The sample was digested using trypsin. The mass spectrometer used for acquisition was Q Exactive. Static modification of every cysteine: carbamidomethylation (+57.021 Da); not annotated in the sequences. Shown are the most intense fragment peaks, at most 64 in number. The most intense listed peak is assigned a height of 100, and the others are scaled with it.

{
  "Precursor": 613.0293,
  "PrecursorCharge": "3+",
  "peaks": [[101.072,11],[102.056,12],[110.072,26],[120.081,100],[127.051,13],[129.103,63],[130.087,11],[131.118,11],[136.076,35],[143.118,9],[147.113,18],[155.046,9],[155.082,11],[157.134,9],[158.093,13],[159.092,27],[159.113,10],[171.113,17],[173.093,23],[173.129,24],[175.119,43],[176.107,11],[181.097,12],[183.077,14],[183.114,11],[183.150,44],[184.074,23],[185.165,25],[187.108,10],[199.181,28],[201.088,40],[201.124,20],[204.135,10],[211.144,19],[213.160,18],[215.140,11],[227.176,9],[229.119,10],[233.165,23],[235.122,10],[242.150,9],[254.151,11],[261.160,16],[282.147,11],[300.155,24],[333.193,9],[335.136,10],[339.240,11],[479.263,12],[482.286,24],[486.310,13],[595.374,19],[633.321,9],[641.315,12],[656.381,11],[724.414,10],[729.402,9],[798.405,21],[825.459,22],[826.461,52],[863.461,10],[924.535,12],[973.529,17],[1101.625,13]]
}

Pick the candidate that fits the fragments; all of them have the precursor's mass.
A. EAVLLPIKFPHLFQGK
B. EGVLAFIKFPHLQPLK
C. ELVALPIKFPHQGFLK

A = EAVLLPIKFPHLFQGK. Number of matched b and y ions: 10 for A, 1 for B and 7 for C.

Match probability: 0.99
Peaks accounted for: 101.072 (immonium Q); 102.056 (a1); 110.072 (immonium H); 120.081 (immonium F); 129.103 (y1-H2O); 130.087 (y1-NH3); 147.113 (y1); 173.093 (a2); 183.077 (b2-H2O); 187.108 (y2-NH3); 201.088 (b2); 204.135 (y2); 282.147 (b3-H2O); 300.155 (b3); 339.240 (int. PIK); 479.263 (y4); 486.310 (int. PIKF); 656.381 (y11++); 729.402 (y6); 826.461 (y7); 973.529 (y8); 1101.625 (y9)